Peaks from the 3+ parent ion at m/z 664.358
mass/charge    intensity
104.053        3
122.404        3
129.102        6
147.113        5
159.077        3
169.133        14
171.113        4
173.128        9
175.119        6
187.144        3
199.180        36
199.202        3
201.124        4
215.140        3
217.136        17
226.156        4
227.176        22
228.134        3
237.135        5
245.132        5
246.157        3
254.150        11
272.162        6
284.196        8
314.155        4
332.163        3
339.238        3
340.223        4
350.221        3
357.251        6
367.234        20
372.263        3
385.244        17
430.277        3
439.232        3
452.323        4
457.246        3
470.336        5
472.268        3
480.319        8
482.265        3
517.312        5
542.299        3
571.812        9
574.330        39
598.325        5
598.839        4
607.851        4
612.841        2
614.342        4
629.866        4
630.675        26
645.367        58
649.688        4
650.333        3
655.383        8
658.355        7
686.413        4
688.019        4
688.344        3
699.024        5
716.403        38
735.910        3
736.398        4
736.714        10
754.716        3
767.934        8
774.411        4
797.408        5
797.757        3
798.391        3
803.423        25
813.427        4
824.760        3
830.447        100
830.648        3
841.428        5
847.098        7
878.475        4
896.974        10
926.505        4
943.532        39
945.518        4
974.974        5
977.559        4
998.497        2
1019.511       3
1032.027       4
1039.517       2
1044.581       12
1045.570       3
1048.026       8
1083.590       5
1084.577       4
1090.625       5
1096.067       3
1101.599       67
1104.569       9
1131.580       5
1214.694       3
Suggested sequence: TPEEYLKKLEAAGETRR (0.90)
PTMs: none
Formula: C86H143N25O29
Explained intensity: 8%
Precursor neutral mass: 1990.052 Da
Order not fixed by the main ion series: K7-R16
Peak assignments:
y16 3+	630.675
y15 2+	896.974
y13 2+	767.934
p-H2O 3+	658.355
y1	175.119
y15 3+	598.325
y11 2+	629.866
y16 2+	945.518
y12 2+	686.413
a2	171.113
Probable co-eluting peptide: LLGTINAAGSALAR (2+, m/z 664.39): b2 227.176, y2 246.157, b3 284.196, b4 385.244, y4 430.277, y5 517.312, y6 574.330, y7 645.367, y8 716.403, y9 830.447, y10 943.532, y11 1044.581, y12 1101.599, y13 1214.694

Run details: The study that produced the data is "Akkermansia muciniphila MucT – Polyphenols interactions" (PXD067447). The sample was sourced from Akkermansia muciniphila ATCC BAA-835. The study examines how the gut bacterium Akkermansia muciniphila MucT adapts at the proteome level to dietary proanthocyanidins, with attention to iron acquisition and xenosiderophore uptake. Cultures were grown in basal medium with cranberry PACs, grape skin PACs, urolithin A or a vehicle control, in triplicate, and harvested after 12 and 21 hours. Experimental condition: strain: MucT (ATCC BAA-835); material: cells; medium: basal medium; treatment: vehicle control; time: 21 h. Proteolytic enzyme: trypsin. Mass spectrometer: Orbitrap Exploris 480. Fragmentation method: HCD.